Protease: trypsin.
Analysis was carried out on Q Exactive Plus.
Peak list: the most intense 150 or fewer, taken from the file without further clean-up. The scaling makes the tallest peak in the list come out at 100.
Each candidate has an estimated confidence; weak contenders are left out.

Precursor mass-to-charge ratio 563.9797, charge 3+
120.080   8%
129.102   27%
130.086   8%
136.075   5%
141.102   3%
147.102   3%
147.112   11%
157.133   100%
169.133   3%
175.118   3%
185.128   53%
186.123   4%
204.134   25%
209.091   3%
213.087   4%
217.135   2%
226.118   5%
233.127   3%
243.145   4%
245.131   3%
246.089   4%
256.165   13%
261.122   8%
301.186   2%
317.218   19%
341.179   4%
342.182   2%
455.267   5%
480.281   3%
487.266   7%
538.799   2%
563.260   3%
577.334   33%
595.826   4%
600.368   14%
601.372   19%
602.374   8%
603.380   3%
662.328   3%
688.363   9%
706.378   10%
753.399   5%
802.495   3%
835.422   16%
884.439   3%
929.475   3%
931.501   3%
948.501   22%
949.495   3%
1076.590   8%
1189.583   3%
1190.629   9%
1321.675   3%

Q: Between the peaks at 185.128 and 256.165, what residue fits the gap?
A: The gap amounts to 71.037; the matching residue is alanine (A) at residue mass 71.037.

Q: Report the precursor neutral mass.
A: (m/z − 1.00728) × 3 = 1688.917 Da.

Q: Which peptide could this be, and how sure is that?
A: ALALMNKLEEPYLGK (0.99)

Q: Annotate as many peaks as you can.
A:
147.112: y1 +K
204.134: y2 +G
317.218: y3 +L
480.281: y4 +Y
577.334: y5 +P
706.378: y6 +E
835.422: y7 +E
948.501: y8 +L
1076.590: y9 +K
538.799: y9^2+
1190.629: y10 +N
595.826: y10^2+
1321.675: y11 +M
753.399: y13^2+ +AL
185.128: b2 +AL
256.165: b3 +A
129.102: y1-H2O
130.086: y1-NH3
186.123: y2-H2O
688.363: y6-H2O
157.133: a2
217.135: internal LM-CO
233.127: internal PY-CO
243.145: internal NK
245.131: internal LM
246.089: internal MN
261.122: internal PY
487.266: internal LMNK
136.075: Y immonium

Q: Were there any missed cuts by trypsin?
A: The peptide has 1, after K7.